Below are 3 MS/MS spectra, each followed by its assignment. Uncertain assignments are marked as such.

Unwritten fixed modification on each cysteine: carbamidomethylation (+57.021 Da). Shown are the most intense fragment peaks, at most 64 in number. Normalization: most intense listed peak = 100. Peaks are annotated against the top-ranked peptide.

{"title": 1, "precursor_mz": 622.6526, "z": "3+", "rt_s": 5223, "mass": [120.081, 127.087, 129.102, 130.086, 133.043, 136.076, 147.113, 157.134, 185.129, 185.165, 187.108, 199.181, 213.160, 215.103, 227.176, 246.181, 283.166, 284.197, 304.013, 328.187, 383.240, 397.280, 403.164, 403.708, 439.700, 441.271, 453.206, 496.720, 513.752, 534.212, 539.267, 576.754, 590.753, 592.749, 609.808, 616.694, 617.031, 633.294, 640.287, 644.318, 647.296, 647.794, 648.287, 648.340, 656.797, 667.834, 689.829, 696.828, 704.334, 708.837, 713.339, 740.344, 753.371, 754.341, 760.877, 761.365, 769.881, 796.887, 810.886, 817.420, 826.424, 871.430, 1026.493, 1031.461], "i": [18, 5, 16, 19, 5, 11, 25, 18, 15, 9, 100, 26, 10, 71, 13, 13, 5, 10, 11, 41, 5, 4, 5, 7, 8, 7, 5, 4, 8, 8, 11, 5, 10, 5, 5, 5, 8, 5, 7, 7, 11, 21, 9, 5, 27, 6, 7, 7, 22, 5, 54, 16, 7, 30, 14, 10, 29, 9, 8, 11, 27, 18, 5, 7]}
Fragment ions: no ion series assigned
Interpretation: none found

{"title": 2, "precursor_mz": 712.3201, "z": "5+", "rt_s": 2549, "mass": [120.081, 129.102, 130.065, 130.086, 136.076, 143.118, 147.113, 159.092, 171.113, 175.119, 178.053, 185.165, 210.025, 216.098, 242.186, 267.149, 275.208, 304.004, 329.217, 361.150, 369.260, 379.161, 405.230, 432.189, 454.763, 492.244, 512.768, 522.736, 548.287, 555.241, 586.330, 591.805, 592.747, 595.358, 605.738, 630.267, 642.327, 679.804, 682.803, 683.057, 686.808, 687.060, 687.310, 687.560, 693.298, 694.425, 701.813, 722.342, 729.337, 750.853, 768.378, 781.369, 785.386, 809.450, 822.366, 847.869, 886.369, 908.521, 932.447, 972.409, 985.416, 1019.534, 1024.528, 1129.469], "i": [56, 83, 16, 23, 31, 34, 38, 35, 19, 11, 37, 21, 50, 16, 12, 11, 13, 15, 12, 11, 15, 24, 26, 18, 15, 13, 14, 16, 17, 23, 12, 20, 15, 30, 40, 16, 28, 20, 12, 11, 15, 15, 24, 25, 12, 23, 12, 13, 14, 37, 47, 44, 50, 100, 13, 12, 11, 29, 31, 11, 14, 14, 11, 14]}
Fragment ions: 175.119 -> y1, 586.330 -> y5, 1024.528 -> y9, 512.768 -> y9(2+), 548.287 -> y10(2+), 591.805 -> y11(2+), 642.327 -> y12(2+), 722.342 -> y13(2+), 750.853 -> y14(2+), 171.113 -> b2, 886.369 -> b16(2+), 985.416 -> b18-NH3(2+), 143.118 -> a2, 216.098 -> internal SAG, 120.081 -> imm(F)
Interpretation: GLTEGLHGFHVHEFGDNTAGCTSAGPHFNPLSR plus a calcium ion in place of two protons (+37.947 Da), site not determined, probability 0.40

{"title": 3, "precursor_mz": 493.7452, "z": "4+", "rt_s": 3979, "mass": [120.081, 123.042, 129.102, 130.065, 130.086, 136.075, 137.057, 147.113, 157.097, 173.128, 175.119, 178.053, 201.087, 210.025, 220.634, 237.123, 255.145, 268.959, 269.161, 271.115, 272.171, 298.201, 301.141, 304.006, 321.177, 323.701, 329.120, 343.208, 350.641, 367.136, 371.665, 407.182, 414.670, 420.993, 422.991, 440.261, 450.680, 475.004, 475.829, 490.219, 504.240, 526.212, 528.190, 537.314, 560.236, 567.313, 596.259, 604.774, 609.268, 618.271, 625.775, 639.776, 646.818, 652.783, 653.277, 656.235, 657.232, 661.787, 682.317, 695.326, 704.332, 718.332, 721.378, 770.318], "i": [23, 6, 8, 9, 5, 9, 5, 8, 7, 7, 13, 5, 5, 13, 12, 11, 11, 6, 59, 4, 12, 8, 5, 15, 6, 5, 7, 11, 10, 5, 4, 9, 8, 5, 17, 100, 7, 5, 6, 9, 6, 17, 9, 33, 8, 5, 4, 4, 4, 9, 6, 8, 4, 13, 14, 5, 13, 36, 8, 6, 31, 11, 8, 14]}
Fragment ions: 175.119 -> y1, 272.171 -> y2, 343.208 -> y3, 440.261 -> y4, 220.634 -> y4(2+), 537.314 -> y5, 269.161 -> y5(2+), 367.136 -> b3, 526.212 -> b9(2+), 661.787 -> b12(2+), 718.332 -> b13(2+), 255.145 -> y2-NH3, 652.783 -> b12-H2O(2+), 653.277 -> b12-NH3(2+), 120.081 -> imm(F)
Interpretation: DNHLLGTFDLTGIPPAPR with a calcium ion in place of two protons (+37.947 Da) (unlocalised), probability 0.40

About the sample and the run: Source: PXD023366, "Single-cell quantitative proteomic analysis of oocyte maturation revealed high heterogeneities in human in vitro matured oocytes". Material from Homo sapiens was analysed. Sample conditions: material: oocyte (single cell); time: metaphase II; treatment: in vitro maturation. Digestion: trypsin. Run on Q Exactive HF, fragmented with HCD.